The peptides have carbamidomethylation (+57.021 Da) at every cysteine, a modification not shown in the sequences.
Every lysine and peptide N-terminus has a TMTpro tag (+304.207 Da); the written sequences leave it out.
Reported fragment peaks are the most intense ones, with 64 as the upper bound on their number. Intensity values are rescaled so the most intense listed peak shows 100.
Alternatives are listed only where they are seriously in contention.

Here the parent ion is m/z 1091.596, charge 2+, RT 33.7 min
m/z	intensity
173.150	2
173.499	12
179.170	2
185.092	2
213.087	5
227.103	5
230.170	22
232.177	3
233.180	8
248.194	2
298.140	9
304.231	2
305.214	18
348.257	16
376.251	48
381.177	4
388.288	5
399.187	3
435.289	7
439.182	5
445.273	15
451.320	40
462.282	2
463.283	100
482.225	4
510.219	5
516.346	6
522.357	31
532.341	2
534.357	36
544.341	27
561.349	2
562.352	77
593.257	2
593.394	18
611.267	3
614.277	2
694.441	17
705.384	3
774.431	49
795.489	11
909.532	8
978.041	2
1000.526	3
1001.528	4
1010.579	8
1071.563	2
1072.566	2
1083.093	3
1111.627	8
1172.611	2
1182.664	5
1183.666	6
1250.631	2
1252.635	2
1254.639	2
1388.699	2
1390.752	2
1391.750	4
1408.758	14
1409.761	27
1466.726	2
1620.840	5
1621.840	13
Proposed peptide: ASVPDPEATTNTTAAK
Chance of being right: 0.99
Modifications: only the fixed ones
Elemental formula: C81[13C]14H158N20[15N]4O33
Monoisotopic mass: 2181.1774 Da
Bonds covered: 13 of 15
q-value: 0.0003
Observed mass: 2181.177 Da
Order taken from the database: P4-D5, P6-E7
Fragment assignments: 451.32 y1; 522.36 y2; 593.39 y3; 694.44 y4; 795.49 y5; 909.53 y6; 1010.58 y7; 1111.63 y8; 1182.66 y9; 1408.76 y11; 1620.84 y13; 376.25 b1; 463.28 b2; 562.35 b3; 774.43 b5; 1000.53 b7; 1071.56 b8; 1172.61 b9; 1390.75 y11-H2O; 445.27 b2-H2O; 544.34 b3-H2O; 348.26 a1; 435.29 a2; 534.36 a3; 185.09 int(PD-CO); 213.09 int(PD); 227.10 int(PE); 298.14 int(PEA); 399.19 int(SVPD); 439.18 int(PDPE); 510.22 int(PDPEA); 611.27 int(PDPEAT); 614.28 int(PEATTN); 305.21 whole tag; 1072.57 b8 isotope; 1183.67 y9 isotope

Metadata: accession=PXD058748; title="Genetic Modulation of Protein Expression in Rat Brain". The sample under study is from Rattus norvegicus. Protein cleavage by trypsin. Fragmentation by HCD; spectra measured on Orbitrap Fusion.